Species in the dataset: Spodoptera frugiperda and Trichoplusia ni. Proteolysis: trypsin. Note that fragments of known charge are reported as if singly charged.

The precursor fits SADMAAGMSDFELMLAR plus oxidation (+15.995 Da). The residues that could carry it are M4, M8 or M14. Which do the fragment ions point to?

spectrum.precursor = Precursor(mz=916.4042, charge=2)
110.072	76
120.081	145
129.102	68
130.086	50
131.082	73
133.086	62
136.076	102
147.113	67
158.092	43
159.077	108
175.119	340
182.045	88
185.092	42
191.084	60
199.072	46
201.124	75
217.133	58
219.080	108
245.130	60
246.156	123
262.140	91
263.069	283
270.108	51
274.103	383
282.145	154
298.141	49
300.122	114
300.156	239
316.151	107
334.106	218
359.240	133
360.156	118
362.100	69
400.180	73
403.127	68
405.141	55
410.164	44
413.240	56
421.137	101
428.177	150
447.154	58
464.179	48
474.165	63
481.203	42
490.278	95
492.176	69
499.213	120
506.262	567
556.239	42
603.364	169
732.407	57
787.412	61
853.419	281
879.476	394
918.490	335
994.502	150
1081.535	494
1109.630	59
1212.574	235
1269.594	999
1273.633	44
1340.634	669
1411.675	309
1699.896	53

site: M4 | peptide: SADM(ox)AAGMSDFELMLAR. Placement on M4 fits y11 at 1269.594, y12 at 1340.634 and y13 at 1411.675; placement on M8 does not. A fit to y9 at 1081.535, y11 at 1269.594 and y12 at 1340.634 is obtained with M4 and not with M14.

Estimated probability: 99%
Marked peaks: y1 (175.119) | y2 (246.156) | y3 (359.240) | y4 (490.278) | y5 (603.364) | y6 (732.407) | y7 (879.476) | y8 (994.502) | y9 (1081.535) | y10 (1212.574) | y11 (1269.594) | y12 (1340.634) | y13 (1411.675) | b2 (159.077) | b3 (274.103) | b4 (421.137) | b5 (492.176) | y1-NH3 (158.092) | b4-H2O (403.127) | b5-CH4SO (428.177) | b5-H2O (474.165) | b6-CH4SO (499.213) | b7-CH4SO (556.239) | a2 (131.082) | a5 (464.179) | int(M(ox)A-CO) (191.084) | int(M(ox)A) (219.080) | int(LM) (245.130) | int(DM(ox)) (263.069) | int(ADM(ox)) (334.106) | int(ADM(ox)A) (405.141) | imm. F (120.081)